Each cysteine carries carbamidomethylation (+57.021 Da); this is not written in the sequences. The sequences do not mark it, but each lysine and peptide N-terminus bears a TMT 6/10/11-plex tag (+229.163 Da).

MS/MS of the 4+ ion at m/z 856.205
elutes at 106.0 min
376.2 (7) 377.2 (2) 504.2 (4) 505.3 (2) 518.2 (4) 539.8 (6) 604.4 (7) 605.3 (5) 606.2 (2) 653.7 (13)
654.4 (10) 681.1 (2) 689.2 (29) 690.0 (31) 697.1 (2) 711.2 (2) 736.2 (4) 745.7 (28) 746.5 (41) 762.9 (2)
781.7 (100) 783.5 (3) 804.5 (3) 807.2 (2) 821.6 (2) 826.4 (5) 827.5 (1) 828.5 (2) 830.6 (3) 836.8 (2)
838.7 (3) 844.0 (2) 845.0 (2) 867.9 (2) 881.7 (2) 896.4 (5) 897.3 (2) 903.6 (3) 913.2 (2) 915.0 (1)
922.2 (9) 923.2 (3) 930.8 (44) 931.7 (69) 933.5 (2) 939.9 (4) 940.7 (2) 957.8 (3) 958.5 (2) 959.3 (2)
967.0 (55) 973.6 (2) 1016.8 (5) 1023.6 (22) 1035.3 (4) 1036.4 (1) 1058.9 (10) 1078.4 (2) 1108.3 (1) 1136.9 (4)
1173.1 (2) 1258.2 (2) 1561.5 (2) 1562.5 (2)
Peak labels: {"y1 +K": 376.2, "y2 +Q": 504.2, "y4 +MT": 736.2, "y7 +PMA": 1035.3, "y7^2": 518.2, "y14^2": 930.8, "y17^2 +ALA": 1058.9, "b11^2": 653.7, "b12^2 +A": 689.2, "b13^2 +L": 745.7, "b14^2 +A": 781.7, "y1+i": 377.2, "y7+i": 1036.4}
Best hit: GPAPELQGVEVALAPEELELDPMAMTQK
Match confidence: 0.90
PTMs: only the fixed ones; Matched intensity: 42%; Cleavages seen: 8 of 27; Order not fixed by the main ion series: G1-V11, P15-D21, P22-A24, M25-T26

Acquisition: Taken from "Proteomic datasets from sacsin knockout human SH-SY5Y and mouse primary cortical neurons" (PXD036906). Taxon: Mus musculus. For digestion, trypsin was used. Fragmentation technique: CID. Fragment tolerance: 0.5 m/z.